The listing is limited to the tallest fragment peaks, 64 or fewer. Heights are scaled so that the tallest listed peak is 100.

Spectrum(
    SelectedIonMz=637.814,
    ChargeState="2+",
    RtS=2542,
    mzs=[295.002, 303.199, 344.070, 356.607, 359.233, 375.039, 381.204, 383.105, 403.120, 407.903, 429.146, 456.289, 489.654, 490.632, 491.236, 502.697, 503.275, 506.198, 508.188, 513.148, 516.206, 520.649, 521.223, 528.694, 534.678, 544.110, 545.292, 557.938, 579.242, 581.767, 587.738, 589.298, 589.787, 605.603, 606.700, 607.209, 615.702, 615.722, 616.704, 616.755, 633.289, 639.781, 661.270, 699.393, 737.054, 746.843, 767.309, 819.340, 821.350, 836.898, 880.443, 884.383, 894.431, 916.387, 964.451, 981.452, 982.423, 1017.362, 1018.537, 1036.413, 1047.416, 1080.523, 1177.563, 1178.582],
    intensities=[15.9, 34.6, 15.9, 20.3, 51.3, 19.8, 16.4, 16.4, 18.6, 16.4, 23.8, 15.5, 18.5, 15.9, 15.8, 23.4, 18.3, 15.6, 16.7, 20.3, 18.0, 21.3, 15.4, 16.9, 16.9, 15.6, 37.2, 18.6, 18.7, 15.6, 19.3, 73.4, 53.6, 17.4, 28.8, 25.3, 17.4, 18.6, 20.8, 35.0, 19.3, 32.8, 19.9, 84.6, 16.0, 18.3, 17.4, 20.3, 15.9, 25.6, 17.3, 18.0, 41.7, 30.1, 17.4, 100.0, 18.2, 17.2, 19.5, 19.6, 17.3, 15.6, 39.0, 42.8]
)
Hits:
1. PPVSSFDADIAR (prob. 75%)
2. anything else (prob. 25%)
Annotated peaks:
| m/z | ion |
|---|---|
| 359.233 | y3 |
| 545.292 | y5 |
| 894.431 | y8 |
| 981.452 | y9 |
| 491.236 | y9++ |
| 1080.523 | y10 |
| 1177.563 | y11 |
| 589.298 | y11++ |
| 381.204 | b4 |
| 916.387 | b9 |
| 964.451 | y9-NH3 |

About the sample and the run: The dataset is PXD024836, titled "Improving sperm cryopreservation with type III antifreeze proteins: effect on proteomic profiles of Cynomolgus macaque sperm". Sample conditions: organism: Macaca fascicularis; material: sperm. Digestion enzyme: trypsin. For these measurements the instrument was timsTOF Pro.